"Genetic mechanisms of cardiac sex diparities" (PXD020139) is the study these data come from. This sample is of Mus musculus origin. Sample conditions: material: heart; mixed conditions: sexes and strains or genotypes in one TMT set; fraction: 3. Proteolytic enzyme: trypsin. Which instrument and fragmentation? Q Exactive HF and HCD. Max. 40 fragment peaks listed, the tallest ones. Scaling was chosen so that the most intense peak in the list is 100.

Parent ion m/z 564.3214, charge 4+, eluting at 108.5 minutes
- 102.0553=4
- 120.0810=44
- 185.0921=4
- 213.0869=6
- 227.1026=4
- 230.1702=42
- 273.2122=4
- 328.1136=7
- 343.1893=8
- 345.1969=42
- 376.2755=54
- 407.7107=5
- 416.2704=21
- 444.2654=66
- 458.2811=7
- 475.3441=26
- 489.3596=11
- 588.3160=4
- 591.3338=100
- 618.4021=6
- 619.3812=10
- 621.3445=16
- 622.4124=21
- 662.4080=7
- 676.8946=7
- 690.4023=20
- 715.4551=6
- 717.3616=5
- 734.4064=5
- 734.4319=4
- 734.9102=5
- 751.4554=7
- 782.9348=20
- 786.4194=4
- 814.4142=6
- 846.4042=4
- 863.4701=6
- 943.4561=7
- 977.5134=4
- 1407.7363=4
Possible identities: {"(tmt)-DVFVPDDK(tmt)EEFVK(tmt)": "99%"}
Modified residues: a TMT 6/10/11-plex tag on the N-terminus, a TMT 6/10/11-plex tag on K8 and a TMT 6/10/11-plex tag on K13
Chemical formula: C96[13C]12H167N18[15N]3O30
Theoretical neutral mass: 2253.2501 Da
Error: +2.8 ppm
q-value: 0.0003
Measured neutral mass: 2253.256 Da
Labelled peaks:
- immonium E, 102.0553
- immonium F, 120.0810
- PD-CO internal, 185.0921
- PD internal, 213.0869
- whole tag, 230.1702
- PDD internal, 328.1136
- b1, 345.1969
- y1, 376.2755
- a2, 416.2704
- b2, 444.2654
- y2, 475.3441
- DDK(tmt) internal, 588.3160
- b3, 591.3338
- y6++, 619.3812
- y3, 622.4124
- a4, 662.4080
- y7++, 676.8946
- b4, 690.4023
- DDK(tmt)E internal, 717.3616
- y8++, 734.4064
- y4-NH3, 734.4319
- y8++ isotope, 734.9102
- y4, 751.4554
- y9++, 782.9348
- PDDK(tmt)E internal, 814.4142
- y5-NH3, 863.4701
- PDDK(tmt)EE internal, 943.4561